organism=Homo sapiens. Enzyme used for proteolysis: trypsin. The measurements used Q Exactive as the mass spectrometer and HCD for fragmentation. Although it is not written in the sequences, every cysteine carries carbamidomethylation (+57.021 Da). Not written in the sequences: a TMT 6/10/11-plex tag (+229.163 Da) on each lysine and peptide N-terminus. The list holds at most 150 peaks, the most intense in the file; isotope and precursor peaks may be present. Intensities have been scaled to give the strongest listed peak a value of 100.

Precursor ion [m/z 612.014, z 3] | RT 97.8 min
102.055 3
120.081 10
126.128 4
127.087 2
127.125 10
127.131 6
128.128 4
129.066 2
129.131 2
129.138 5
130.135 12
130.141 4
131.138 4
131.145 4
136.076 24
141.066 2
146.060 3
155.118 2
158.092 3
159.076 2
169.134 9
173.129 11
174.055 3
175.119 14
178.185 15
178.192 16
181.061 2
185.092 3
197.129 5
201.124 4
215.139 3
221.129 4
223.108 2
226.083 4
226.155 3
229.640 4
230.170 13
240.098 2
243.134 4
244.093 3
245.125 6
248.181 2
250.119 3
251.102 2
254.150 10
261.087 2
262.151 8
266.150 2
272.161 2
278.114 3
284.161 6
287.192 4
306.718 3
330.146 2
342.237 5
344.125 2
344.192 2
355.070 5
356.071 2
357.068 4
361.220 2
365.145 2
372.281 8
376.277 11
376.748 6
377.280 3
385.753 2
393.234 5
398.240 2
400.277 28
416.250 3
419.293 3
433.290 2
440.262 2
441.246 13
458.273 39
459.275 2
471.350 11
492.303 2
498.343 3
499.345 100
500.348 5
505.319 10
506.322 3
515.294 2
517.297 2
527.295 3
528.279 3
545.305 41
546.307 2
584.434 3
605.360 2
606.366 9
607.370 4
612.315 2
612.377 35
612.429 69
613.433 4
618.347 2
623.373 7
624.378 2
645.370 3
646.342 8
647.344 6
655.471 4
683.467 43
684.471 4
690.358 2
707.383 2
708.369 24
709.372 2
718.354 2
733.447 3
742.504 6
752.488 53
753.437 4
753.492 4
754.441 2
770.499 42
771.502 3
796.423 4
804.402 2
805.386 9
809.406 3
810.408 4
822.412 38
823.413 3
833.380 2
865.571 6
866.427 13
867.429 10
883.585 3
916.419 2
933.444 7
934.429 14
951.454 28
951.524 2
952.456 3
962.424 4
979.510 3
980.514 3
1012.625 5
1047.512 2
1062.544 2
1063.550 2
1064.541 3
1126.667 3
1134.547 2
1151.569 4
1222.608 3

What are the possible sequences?
GLVIASLENYSPVSR (99%)

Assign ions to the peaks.
499.345 [b3], 752.488 [b6-H2O], 683.467 [b5], 770.499 [b6], 545.305 [y5], 458.273 [y4], 822.412 [y7], 400.277 [b2], 951.454 [y8], 136.076 [immonium Y], 708.369 [y6], 175.119 [y1], 934.429 [y8-NH3], 230.170 [cleaved tag], 441.246 [y4-NH3], 130.135 [reporter ion], 173.129 [internal SL-CO], 471.350 [a3], 127.125 [reporter ion], 254.150 [internal IAS-H2O], 805.386 [y7-NH3], 169.134 [internal PV-CO], 262.151 [y2], 372.281 [a2], 933.444 [y8-H2O], 245.125 [y2-NH3], 127.131 [reporter ion], 865.571 [b7-H2O], 284.161 [internal SPV], 742.504 [a6], 1012.625 [b8], 197.129 [internal PV], 500.348 [b3+i], 129.138 [reporter ion], 684.471 [b5+i], 126.128 [reporter ion], 131.138 [reporter ion], 130.141 [reporter ion], 131.145 [reporter ion], 287.192 [b1], 226.083 [internal EN-H2O], 243.134 [internal LE], 229.640 [y4²⁺], 1151.569 [y10], 655.471 [a5], 128.128 [reporter ion], 221.129 [y4-NH3²⁺], 753.492 [b6-H2O+i], 201.124 [internal SL], 823.413 [y7+i], 1064.541 [y9], 883.585 [b7], 185.092 [internal SP], 771.502 [b6+i], 528.279 [y5-NH3], 1222.608 [y11], 278.114 [internal NY], 250.119 [internal NY-CO], 1126.667 [b9], 244.093 [internal EN], 527.295 [y5-H2O], 102.055 [immonium E], 215.139 [internal LE-CO], 158.092 [y1-NH3], 952.456 [y8+i], 1134.547 [y10-NH3], 141.066 [internal AS-H2O], 361.220 [y3], 129.131 [reporter ion], 709.372 [y6+i], 459.275 [y4+i], 546.307 [y5+i], 804.402 [y7-H2O], 690.358 [y6-H2O], 365.145 [internal NYS], 440.262 [y4-H2O], 1047.512 [y9-NH3], 223.108 [internal YS-CO], 272.161 [internal IAS], 159.076 [internal AS], 344.192 [y3-NH3], 251.102 [internal YS], 266.150 [internal SPV-H2O]

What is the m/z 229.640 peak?
m/z 229.640 corresponds to y4²⁺, i.e. the last 4 residues (PVSR), charge 2+.

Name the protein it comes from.
Cytochrome b-c1 complex subunit 2, mitochondrial (UQCRC2, P22695), residues 46 to 60.